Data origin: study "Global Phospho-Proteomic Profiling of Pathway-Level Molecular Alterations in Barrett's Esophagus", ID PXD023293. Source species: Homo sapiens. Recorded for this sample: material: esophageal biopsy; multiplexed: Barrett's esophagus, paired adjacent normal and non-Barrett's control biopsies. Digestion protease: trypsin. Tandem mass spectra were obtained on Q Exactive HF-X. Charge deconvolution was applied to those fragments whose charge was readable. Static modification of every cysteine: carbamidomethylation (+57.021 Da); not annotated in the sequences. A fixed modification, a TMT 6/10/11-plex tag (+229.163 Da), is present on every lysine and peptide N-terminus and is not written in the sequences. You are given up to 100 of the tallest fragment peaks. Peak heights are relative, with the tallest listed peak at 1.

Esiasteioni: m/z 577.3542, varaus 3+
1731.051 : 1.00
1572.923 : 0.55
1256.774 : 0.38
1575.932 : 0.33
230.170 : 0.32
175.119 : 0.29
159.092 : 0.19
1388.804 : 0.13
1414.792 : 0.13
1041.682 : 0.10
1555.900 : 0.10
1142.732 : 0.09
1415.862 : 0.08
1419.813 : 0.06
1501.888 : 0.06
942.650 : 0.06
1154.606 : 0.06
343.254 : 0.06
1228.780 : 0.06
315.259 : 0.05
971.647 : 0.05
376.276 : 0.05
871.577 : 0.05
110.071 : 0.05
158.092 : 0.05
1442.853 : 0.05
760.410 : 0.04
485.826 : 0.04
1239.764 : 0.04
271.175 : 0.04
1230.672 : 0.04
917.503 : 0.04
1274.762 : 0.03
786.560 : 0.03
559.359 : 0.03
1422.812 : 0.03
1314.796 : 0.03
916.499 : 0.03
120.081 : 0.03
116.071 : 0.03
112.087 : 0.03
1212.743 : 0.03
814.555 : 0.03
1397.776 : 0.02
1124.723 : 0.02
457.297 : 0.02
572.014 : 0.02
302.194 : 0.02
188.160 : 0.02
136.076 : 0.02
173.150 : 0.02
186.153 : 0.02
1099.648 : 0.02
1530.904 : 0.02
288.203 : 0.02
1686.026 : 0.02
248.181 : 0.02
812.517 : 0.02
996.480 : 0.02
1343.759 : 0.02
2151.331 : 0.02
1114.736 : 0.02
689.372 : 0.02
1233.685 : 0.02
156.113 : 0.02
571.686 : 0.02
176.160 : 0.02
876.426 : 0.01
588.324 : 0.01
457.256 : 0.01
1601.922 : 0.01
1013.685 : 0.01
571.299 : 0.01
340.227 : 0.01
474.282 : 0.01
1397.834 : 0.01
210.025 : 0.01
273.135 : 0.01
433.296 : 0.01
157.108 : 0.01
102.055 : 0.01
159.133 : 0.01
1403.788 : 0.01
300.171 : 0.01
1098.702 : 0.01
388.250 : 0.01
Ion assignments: {"1256.774": "b8", "230.170": "whole tag", "175.119": "y1", "159.092": "Imm-W", "1041.682": "b6", "1142.732": "b7", "343.254": "b1", "1228.780": "a8", "315.259": "a1", "871.577": "b4", "158.092": "y1-NH3", "1442.853": "b9", "760.410": "y6", "485.826": "b5²⁺", "271.175": "y2-NH3", "786.560": "a3", "916.499": "y8", "112.087": "Imm-R-NH3", "814.555": "b3", "1124.723": "b7-H2O", "457.297": "b2", "288.203": "y2", "1114.736": "a7", "689.372": "y5", "588.324": "y4", "457.256": "y3-NH3", "1013.685": "a6", "571.299": "y4-NH3", "474.282": "y3", "157.108": "y1-H2O"}
Call: INKGVATNWLR
Posterior probability: 99%
Next best: none close
Formula: C73[13C]8H134N20[15N]2O19 | Theoretical neutral mass: 1729.0405 Da | Error: +0.2 ppm | Backbone bonds with an ion: 10 of 10 | Taxon: Homo sapiens | Neutral mass: 1729.041 Da | Stretches of unproven order: none